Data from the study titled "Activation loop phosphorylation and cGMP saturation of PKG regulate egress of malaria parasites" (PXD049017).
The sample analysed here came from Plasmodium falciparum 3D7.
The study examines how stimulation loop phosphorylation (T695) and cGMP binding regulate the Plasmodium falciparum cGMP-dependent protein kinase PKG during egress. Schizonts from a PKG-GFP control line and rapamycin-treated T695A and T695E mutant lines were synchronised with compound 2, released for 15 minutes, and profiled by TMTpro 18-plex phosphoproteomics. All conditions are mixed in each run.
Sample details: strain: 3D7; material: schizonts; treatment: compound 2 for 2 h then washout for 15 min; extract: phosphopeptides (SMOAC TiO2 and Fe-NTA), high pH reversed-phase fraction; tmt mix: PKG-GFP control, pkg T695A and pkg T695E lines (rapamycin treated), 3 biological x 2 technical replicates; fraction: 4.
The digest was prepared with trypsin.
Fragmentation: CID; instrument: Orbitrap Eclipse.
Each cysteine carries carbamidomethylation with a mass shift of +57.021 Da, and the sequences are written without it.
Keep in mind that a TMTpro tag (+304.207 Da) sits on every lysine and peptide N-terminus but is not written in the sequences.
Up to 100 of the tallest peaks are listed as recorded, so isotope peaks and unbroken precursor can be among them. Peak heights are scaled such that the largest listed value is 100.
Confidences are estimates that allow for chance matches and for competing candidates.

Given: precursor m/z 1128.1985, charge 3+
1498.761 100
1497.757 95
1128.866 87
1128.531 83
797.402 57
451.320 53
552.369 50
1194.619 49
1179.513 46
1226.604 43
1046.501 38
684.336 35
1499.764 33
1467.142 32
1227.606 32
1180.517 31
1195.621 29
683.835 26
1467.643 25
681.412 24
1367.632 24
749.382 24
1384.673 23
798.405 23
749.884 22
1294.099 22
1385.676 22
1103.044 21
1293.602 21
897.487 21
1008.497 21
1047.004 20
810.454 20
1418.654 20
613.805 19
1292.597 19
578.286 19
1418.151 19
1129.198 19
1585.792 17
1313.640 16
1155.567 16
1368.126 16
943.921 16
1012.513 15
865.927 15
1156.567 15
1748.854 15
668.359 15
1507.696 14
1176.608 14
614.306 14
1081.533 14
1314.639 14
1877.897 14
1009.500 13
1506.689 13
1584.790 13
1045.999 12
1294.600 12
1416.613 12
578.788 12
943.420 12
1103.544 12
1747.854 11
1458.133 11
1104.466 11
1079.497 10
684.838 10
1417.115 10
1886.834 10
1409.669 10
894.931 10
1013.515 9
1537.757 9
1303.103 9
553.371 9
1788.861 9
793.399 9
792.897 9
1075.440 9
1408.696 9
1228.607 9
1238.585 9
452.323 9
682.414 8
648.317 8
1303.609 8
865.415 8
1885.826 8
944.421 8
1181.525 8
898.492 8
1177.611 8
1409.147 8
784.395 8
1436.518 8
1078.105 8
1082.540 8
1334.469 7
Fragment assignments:
451.320	y_1
552.369	y_2
681.412	y_3
810.454	y_4
897.487	y_5
1012.513	y_6
1179.513	y_7
1292.597	y_8
1506.689	y_10
1885.826	y_13
943.420	y_13(2+)
1293.602	y_20(2+)
668.359	b_3
797.402	b_4
1008.497	b_6
1155.567	b_7
1226.604	b_8
1313.640	b_9
1384.673	b_10
1497.757	b_11
1584.790	b_12
1747.854	b_13
1081.533	y_7-H3PO4
1194.619	y_8-H3PO4
1537.757	y_11-H3PO4
452.323	y_1+i
553.371	y_2+i
682.414	y_3+i
798.405	b_4+i
898.492	y_5+i
943.921	y_13(2+)+i
944.421	y_13(2+)+2i
1009.500	b_6+i
1013.515	y_6+i
1082.540	y_7-H3PO4+i
1156.567	b_7+i
1180.517	y_7+i
1181.525	y_7+2i
1195.621	y_8-H3PO4+i
1227.606	b_8+i
1228.607	b_8+2i
1294.099	y_20(2+)+i
1294.600	y_20(2+)+2i
1314.639	b_9+i
1385.676	b_10+i
1498.761	b_11+i
1499.764	b_11+2i
1507.696	y_10+i
1585.792	b_12+i
1748.854	b_13+i
1886.834	y_13+i
Best match: FTDEPNFASAISYEDVLS(+79.97)DSEETK
Confidence: 95%
Could also be: none close
Mods: phosphorylation on S18
Explained intensity: 58%
Backbone bonds with an ion: 19 of 23
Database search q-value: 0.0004
Taxon: Plasmodium falciparum
Measured neutral mass: 3381.574 Da
Stretches of unproven order: F1-D3, P5-N6, D15-V16